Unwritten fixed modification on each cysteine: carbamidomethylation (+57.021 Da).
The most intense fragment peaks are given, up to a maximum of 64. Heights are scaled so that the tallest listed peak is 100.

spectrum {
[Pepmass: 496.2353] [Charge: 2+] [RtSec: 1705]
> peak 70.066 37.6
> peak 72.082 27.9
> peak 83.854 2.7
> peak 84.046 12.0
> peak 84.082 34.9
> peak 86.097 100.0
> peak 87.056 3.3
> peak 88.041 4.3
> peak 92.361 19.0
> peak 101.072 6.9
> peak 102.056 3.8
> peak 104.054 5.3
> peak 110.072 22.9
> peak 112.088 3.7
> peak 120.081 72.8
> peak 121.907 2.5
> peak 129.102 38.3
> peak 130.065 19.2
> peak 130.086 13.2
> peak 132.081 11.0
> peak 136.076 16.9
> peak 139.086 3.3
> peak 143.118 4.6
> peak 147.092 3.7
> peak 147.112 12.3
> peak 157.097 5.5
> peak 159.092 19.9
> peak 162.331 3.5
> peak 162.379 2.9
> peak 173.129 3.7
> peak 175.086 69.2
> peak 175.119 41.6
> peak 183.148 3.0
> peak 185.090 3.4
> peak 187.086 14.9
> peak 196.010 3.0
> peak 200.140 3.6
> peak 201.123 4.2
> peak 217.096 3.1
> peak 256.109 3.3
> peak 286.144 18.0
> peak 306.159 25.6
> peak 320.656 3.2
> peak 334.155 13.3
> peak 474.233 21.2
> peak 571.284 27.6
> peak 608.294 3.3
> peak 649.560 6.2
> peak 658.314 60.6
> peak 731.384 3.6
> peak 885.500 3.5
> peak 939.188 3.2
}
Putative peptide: FWSPPSDR
Assignment confidence: probable
Runners-up: none
Mods: none
Elemental formula: C46H62N12O13
Precursor error: +0.1 ppm
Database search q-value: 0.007
Residues the ladder does not order: F1-W2, P5-D7
Marked peaks:
175.119: y1
474.233: y4
571.284: y5
286.144: y5^2
658.314: y6
334.155: b2
320.656: y6-18^2
306.159: a2
70.066: imm P
88.041: imm D
112.088: imm R-17
120.081: imm F
159.092: imm W

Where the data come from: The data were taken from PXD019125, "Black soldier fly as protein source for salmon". Sample: Salmo salar. The sample: material: skin mucus; time: 7 weeks of feeding. Protease used: trypsin. Mass spectrometer Q Exactive, fragmentation HCD.